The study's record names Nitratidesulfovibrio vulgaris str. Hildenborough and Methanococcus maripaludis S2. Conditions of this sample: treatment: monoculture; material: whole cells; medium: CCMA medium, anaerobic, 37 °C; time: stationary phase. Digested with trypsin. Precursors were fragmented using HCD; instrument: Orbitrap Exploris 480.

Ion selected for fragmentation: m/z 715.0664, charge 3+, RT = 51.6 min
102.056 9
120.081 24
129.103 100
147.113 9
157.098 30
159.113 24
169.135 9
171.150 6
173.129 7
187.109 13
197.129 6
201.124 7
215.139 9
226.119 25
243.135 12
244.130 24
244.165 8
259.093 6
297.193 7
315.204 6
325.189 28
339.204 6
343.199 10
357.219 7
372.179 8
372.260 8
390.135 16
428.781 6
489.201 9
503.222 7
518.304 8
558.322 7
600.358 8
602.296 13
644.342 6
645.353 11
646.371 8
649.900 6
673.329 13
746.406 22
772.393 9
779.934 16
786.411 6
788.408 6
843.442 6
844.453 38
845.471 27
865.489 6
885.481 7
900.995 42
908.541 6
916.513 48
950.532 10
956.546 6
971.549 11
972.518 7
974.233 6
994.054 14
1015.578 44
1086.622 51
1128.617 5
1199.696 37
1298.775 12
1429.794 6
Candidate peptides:
#1 GVSVIEEMVLAVAVTTGDKPK: 0.70
#2 GVSVIEEMVLAVAVTSGEKPK: 0.15
Identified fragments (best match):
mz,ion
147.113,y1
244.165,y2
372.260,y3
645.353,y6
746.406,y7
845.471,y8
916.513,y9
1015.578,y10
1086.622,y11
1199.696,y12
600.358,y12^2
1298.775,y13
649.900,y13^2
1429.794,y14
779.934,y15^2
844.453,y16^2
900.995,y17^2
950.532,y18^2
994.054,y19^2
157.098,b2
244.130,b3
343.199,b4
1128.617,b11
226.119,b3-H2O
325.189,b4-H2O
129.103,a2
315.204,a4
159.113,int(VS-CO)
173.129,int(VT-CO)
187.109,int(VS)
201.124,int(VT)
215.139,int(IE-CO)
243.135,int(IE)
259.093,int(EE)
372.179,int(IEE)
390.135,int(EEM)
489.201,int(EEMV)
503.222,int(IEEM)
102.056,imm. E